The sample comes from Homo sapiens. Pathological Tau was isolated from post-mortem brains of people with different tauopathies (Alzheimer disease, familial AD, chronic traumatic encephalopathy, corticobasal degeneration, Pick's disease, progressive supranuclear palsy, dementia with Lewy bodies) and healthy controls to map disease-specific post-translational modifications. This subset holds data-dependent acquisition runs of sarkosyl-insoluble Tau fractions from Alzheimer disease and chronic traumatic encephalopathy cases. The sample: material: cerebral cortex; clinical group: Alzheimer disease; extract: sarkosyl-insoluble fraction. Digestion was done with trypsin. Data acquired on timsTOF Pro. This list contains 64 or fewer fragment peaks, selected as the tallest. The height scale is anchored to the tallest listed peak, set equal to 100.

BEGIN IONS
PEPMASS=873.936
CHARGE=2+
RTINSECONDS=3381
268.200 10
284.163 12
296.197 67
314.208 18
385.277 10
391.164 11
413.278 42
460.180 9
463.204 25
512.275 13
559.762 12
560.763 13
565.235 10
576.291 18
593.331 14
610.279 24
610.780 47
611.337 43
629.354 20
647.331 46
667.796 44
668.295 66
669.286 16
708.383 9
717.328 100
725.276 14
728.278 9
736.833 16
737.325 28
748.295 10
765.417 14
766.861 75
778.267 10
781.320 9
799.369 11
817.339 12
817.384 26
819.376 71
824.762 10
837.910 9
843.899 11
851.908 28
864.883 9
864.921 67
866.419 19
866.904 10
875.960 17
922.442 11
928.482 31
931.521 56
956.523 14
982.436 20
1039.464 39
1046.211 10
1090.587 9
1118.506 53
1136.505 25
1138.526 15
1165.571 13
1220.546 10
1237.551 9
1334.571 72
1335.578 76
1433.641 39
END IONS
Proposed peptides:
* LTVVDT[-18.0106]PGYGDAINC[+71.0371]R, probability 40%
* LTVVD[-18.0106]TPGYGDAINC[+71.0371]R, probability 40%
Ions assigned, taking the likeliest candidate:
717.328: y13^2
1335.578: y12 M+1
766.861: y14^2
1334.571: y12
819.376: y7
864.921: p-H2O^2
296.197: b3-H2O
668.295: y12^2 M+1
1118.506: y10-H2O
647.331: y5
667.796: y12^2
611.337: b6
413.278: b4
1039.464: y9
1433.641: y13
928.482: b9
817.384: y15^2
463.204: y3
1136.505: y10
610.279: y11^2
982.436: y8
314.208: b3
576.291: y4
593.331: b6-H2O
765.417: b8
559.762: y10-H2O^2
385.277: a4
708.383: b7